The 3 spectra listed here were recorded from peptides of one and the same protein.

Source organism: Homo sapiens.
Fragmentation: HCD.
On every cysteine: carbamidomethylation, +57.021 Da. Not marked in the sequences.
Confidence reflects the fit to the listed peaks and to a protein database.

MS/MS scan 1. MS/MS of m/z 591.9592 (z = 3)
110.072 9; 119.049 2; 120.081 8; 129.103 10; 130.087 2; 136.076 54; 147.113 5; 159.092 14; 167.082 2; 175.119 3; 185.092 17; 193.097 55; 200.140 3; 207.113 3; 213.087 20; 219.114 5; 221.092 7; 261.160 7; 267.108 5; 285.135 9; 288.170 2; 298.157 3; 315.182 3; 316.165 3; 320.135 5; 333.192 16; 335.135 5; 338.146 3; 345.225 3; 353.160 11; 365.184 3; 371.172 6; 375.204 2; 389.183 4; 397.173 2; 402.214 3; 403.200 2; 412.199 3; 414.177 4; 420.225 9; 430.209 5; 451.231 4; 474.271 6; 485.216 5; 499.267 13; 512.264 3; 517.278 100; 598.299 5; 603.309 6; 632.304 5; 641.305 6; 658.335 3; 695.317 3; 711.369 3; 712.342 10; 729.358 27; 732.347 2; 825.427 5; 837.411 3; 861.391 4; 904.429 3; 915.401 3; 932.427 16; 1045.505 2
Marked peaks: 147.113 [y1], 333.192 [y2], 420.225 [y3], 517.278 [y4], 632.304 [y5], 729.358 [y6], 365.184 [y6++], 221.092 [b2], 335.135 [b3], 732.347 [b6], 861.391 [b7], 932.427 [b8], 1045.505 [b9], 129.103 [y1-H2O], 130.087 [y1-NH3], 315.182 [y2-H2O], 316.165 [y2-NH3], 402.214 [y3-H2O], 403.200 [y3-NH3], 499.267 [y4-H2O], 711.369 [y12-H2O++], 430.209 [b4-H2O], 915.401 [b8-NH3], 193.097 [a2], 904.429 [a8], 167.082 [int PS-H2O], 185.092 [int PS], 213.087 [int PD], 261.160 [int LF], 267.108 [int HE], 285.135 [int FH], 320.135 [int HEA-H2O], 338.146 [int HEA], 353.160 [int PSW-H2O], 371.172 [int PSW], 375.204 [int NLF], 397.173 [int PDPS], 414.177 [int FHE], 451.231 [int HEAI], 485.216 [int FHEA], 512.264 [int NLFH], 110.072 [imm H], 120.081 [imm F], 136.076 [imm Y], 159.092 [imm W]
Candidate peptides:
#1 GYNLFHEAIPDPSWK [0.99]

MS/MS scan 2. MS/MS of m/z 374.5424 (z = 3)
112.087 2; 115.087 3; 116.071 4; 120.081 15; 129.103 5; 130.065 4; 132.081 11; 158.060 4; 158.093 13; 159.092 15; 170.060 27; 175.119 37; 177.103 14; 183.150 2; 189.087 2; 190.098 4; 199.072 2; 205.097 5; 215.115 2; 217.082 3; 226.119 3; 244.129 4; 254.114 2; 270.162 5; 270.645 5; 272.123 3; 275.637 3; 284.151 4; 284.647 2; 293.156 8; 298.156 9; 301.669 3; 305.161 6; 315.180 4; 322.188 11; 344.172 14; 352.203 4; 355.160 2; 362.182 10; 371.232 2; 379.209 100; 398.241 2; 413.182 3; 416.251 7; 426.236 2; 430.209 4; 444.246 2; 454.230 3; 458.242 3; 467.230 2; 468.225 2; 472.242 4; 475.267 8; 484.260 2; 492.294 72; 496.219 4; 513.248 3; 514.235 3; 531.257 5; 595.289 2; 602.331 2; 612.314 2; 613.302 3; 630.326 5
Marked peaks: 175.119 [y1], 322.188 [y2], 379.209 [y3], 492.294 [y4], 315.180 [b2], 158.093 [b2++], 430.209 [b3], 531.257 [b4], 630.326 [b5], 305.161 [y2-NH3], 362.182 [y3-NH3], 475.267 [y4-NH3], 298.156 [b2-NH3], 413.182 [b3-NH3], 513.248 [b4-H2O], 514.235 [b4-NH3], 612.314 [b5-H2O], 613.302 [b5-NH3], 602.331 [a5], 177.103 [int GF-CO], 189.087 [int DT-CO], 199.072 [int DT-H2O], 205.097 [int GF], 217.082 [int DT], 244.129 [int KD], 371.232 [int TVLG], 444.246 [int KDTV], 112.087 [imm R-NH3], 120.081 [imm F], 159.092 [imm W]
Candidate peptides:
#1 WKDTVLGFR [0.99]

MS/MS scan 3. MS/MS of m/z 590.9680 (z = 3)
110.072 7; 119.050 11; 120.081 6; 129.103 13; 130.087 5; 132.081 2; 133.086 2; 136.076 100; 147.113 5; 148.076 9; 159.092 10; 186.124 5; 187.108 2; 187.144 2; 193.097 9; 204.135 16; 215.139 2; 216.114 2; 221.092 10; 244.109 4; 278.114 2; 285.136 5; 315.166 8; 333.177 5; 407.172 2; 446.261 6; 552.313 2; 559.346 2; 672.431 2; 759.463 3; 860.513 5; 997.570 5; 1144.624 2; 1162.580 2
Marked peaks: 147.113 [y1], 204.135 [y2], 333.177 [y3], 446.261 [y4], 559.346 [y5], 672.431 [y6], 759.463 [y7], 860.513 [y8], 997.570 [y9], 221.092 [b2], 129.103 [y1-H2O], 130.087 [y1-NH3], 186.124 [y2-H2O], 187.108 [y2-NH3], 315.166 [y3-H2O], 193.097 [a2], 216.114 [int GW-CO], 244.109 [int GW], 278.114 [int GYG], 285.136 [int FH], 407.172 [int YGW], 110.072 [imm H], 120.081 [imm F], 136.076 [imm Y], 159.092 [imm W]
Candidate peptides:
#1 YGYGWFHTSLILEGK [0.99]

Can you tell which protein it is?
D-amino-acid oxidase (DAO, P14920).

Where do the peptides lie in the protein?
GYNLFHEAIPDPSWK (94-108), WKDTVLGFR (107-115), YGYGWFHTSLILEGK (128-142).

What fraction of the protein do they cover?
The protein has 347 residues and they cover 37 of them (11%).